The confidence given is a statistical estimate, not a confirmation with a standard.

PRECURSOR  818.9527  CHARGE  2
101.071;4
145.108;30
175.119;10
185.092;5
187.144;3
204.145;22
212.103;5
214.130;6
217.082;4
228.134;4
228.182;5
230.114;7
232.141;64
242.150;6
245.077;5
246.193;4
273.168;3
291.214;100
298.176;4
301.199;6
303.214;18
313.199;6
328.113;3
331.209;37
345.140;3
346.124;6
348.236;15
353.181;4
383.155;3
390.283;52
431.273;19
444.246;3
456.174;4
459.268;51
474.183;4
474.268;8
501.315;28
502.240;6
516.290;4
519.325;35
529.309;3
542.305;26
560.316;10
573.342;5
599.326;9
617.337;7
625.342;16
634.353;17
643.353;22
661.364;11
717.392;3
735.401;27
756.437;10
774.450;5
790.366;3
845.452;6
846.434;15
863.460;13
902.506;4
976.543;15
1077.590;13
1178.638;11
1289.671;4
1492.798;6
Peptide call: [iTRAQ4plex]-SVQTTLQTDEVK[iTRAQ4plex] - 0.99
Formula: C64[13C]6H121N17[15N]2O25
Calculated mass: 1635.8923 Da
Mass error: -0.9 ppm
Cleavages seen: 11 of 11
Measured neutral mass: 1635.891 Da
Order taken from the database: none
Peak identities:
101.071;4 = imm. Q
145.108;30 = intact tag
175.119;10 = ?
185.092;5 = ?
187.144;3 = ?
204.145;22 = a1
212.103;5 = internal-QT-H2O
214.130;6 = ?
217.082;4 = internal-TD
228.134;4 = internal-VQ
228.182;5 = ?
230.114;7 = internal-QT
232.141;64 = b1
242.150;6 = internal-LQ
245.077;5 = internal-DE
246.193;4 = ?
273.168;3 = ?
291.214;100 = y1
298.176;4 = ?
301.199;6 = ?
303.214;18 = a2
313.199;6 = b2-H2O
328.113;3 = internal-TDE-H2O
331.209;37 = b2
345.140;3 = internal-QTD
346.124;6 = internal-TDE
348.236;15 = ?
353.181;4 = ?
383.155;3 = ?
390.283;52 = y2
431.273;19 = a3
444.246;3 = internal-QTTL
456.174;4 = ?
459.268;51 = b3
474.183;4 = internal-QTDE
474.268;8 = ?
501.315;28 = y3-H2O
502.240;6 = ?
516.290;4 = ?
519.325;35 = y3
529.309;3 = ?
542.305;26 = b4-H2O
560.316;10 = b4
573.342;5 = ?
599.326;9 = ?
617.337;7 = ?
625.342;16 = ?
634.353;17 = y4
643.353;22 = b5-H2O
661.364;11 = b5
717.392;3 = y5-H2O
735.401;27 = y5
756.437;10 = b6-H2O
774.450;5 = b6
790.366;3 = ?
845.452;6 = y6-H2O
846.434;15 = y6-NH3
863.460;13 = y6
902.506;4 = b7
976.543;15 = y7
1077.590;13 = y8
1178.638;11 = y9
1289.671;4 = y10-NH3
1492.798;6 = ?

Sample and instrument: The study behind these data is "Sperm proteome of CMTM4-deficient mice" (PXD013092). The sample was sourced from Mus musculus. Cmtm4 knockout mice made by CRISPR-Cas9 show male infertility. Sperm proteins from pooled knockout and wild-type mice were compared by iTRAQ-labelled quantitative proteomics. Recorded for this sample: material: sperm; itraq mix: Cmtm4 knockout and wild type. Digestion: trypsin. Data acquired on Q Exactive.